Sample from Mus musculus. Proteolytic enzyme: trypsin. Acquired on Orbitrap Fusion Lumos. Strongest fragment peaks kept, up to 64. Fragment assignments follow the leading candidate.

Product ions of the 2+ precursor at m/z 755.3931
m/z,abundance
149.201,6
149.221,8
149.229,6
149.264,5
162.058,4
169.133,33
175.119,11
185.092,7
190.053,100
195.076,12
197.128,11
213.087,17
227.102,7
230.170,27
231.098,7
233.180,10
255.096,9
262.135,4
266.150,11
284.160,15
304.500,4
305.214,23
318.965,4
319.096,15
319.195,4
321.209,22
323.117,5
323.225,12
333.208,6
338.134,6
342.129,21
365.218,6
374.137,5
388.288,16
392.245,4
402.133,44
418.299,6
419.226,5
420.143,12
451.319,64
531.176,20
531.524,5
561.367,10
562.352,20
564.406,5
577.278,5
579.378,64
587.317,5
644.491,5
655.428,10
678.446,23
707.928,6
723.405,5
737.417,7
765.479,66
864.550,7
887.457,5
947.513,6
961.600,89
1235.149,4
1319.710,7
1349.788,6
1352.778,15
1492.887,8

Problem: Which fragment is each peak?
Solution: 451.319 = y1 +K(tmtpro), 579.378 = y2 +Q, 678.446 = y3 +V, 765.479 = y4 +S, 864.550 = y5 +V, 961.600 = y6 +P, 190.053 = b1 +(ac)-M(ox), 319.096 = b2 +E, 420.143 = b3 +T, 561.367 = y2-18, 562.352 = y2-17, 255.096 = b2-64, 402.133 = b3-18, 531.176 = b4-18, 162.058 = a1, 169.133 = int PV-28, 197.128 = int PV, 213.087 = int ET-18, 227.102 = int EP, 231.098 = int ET, 266.150 = int PVS-18, 284.160 = int PVS, 305.214 = intact tag

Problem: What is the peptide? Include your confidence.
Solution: (ac)-M(ox)ETEPVSVQK(tmtpro)
Match probability: 99%

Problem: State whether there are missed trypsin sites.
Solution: Count: 0.

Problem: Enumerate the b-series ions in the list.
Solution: b1, b2 and b3.

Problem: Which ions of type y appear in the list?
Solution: y1, y2, y3, y4, y5 and y6.

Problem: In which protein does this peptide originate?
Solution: Protein PML (Pml, Q60953), residues 1 to 10.